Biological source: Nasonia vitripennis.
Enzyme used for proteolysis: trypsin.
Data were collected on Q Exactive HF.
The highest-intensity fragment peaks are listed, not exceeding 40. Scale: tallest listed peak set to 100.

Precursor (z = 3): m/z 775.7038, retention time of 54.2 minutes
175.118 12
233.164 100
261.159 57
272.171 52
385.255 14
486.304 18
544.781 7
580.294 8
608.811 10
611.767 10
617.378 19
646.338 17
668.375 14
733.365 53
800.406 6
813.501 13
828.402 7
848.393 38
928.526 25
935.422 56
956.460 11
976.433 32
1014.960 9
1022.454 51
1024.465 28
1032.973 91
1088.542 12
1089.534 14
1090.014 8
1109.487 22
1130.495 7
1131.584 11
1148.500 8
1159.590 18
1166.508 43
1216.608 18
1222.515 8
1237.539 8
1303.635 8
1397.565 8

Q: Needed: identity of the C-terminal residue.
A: R, arginine.

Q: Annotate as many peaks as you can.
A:
175.118  y1
272.171  y2
385.255  y3
486.304  y4
646.338  y5
733.365  y6
848.393  y7
935.422  y8
1022.454  y9
1109.487  y10
1166.508  y11
1237.539  y12
1397.565  y13
976.433  y18²⁺
1032.973  y19²⁺
261.159  b2
617.378  b5
813.501  b7
928.526  b8
1088.542  b9
544.781  b9²⁺
1159.590  b10
580.294  b10²⁺
1216.608  b11
608.811  b11²⁺
1303.635  b12
1148.500  y11-H2O
1024.465  y19-NH3²⁺
233.164  a2

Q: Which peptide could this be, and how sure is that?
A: FLLSRPVDC[+57.0215]AGSSSDSC[+57.0215]TLPR (confident, 99%)

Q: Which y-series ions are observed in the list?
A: y1, y2, y3, y4, y5, y6, y7, y8, y9, y10, y11, y12, y13, y18 and y19.

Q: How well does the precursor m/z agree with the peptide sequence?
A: The mass error is +0.3 ppm, as the calculated m/z is 775.7036.